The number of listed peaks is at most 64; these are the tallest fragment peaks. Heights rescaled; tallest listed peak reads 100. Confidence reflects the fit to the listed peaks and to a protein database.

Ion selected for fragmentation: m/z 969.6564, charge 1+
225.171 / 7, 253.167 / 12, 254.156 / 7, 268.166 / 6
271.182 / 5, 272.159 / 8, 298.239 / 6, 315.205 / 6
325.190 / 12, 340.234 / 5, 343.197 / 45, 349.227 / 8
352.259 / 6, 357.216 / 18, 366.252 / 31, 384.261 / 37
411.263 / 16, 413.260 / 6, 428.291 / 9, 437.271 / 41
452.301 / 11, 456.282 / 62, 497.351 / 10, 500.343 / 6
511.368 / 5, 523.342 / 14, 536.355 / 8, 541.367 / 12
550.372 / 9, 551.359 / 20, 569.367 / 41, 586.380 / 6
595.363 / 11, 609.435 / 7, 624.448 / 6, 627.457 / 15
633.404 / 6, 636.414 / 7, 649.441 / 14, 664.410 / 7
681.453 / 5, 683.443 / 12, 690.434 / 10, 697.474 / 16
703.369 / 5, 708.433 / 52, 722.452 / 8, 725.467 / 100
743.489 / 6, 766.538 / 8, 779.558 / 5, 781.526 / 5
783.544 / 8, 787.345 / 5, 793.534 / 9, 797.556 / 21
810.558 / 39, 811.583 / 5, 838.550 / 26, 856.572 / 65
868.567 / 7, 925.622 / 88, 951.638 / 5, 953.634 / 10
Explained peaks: b3 (272.16); a4 (315.21); b4-H2O (325.19); b4 (343.20); a5 (428.29); b5 (456.28); y4-NH3 (497.35); a6 (541.37); b6-H2O (551.36); b6 (569.37); y5 (627.46); y6-NH3 (681.45); a7 (697.47); b7-NH3 (708.43); b7 (725.47); y7 (797.56); a8 (810.56); b8 (838.55); prec-H2O (951.64)
Best hit: TAVALLRLL
How sure: 0.95
Not ruled out: none in contention
Molecular formula: C45H84N12O11 | Monoisotopic mass: 968.6383 Da | Intensity explained: 46% | Cleavages seen: 7 of 8 | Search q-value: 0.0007 | Taxon: Homo sapiens | Neutral mass: 968.649 Da | Residues whose order the peaks leave open: T1-A2

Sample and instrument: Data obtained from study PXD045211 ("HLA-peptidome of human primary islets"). The analysed material came from Homo sapiens. Peptides analyzed as is, no protease digest. Mass spectrometer: timsTOF SCP.